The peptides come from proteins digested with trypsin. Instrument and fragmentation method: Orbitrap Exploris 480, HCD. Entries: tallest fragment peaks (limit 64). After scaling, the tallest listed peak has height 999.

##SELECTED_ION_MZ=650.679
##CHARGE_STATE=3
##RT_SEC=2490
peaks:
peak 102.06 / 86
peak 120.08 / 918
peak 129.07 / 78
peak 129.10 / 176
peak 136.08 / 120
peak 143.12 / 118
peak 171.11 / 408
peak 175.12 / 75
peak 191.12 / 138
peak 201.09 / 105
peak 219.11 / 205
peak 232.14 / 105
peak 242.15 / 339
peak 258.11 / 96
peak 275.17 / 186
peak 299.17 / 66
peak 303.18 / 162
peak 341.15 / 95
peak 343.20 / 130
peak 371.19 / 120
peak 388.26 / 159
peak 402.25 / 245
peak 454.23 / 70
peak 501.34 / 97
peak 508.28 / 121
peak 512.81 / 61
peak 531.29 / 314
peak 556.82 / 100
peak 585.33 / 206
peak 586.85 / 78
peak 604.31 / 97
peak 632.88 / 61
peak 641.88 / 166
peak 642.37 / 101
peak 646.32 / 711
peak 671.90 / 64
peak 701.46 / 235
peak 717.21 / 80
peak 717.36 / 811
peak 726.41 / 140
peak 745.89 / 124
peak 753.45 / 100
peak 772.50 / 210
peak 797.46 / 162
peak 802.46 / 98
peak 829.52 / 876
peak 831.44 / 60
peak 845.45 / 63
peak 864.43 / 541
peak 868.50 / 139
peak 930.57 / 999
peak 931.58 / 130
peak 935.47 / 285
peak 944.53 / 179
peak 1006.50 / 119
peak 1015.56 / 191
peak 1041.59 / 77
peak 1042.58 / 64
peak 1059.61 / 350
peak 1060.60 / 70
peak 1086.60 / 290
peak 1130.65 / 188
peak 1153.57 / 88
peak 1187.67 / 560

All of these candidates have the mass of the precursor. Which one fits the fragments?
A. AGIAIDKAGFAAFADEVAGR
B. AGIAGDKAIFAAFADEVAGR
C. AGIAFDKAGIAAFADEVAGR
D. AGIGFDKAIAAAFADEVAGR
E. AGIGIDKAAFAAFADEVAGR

AGIGIDKAAFAAFADEVAGR, option E. Matching the b and y ions to the spectrum gives 18 for A, 18 for B, 18 for C, 17 for D and 20 for E.

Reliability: almost certain, 99%
Fragment ions:
| m/z | ion |
|---|---|
| 102.06 | imm E |
| 120.08 | imm F |
| 129.07 | b2 |
| 175.12 | y1 |
| 191.12 | int(AF-CO) |
| 219.11 | int(AF) |
| 232.14 | y2 |
| 242.15 | b3 |
| 299.17 | b4 |
| 303.18 | y3 |
| 402.25 | y4 |
| 508.28 | b11²⁺ |
| 531.29 | y5 |
| 646.32 | y6 |
| 717.36 | y7 |
| 726.41 | b8 |
| 797.46 | b9 |
| 864.43 | y8 |
| 935.47 | y9 |
| 944.53 | b10 |
| 1006.50 | y10 |
| 1015.56 | b11 |
| 1086.60 | b12 |
| 1153.57 | y11 |
Likely also present: IGAETGASILLGAK, 2+, precursor 650.88. Ions: b2 171.11, y3 275.17, b4 371.19, y4 388.26, y5 501.34, y7 701.46, y8 772.50, y9 829.52, y10 930.57, y11 1059.61, y12 1130.65, y13 1187.67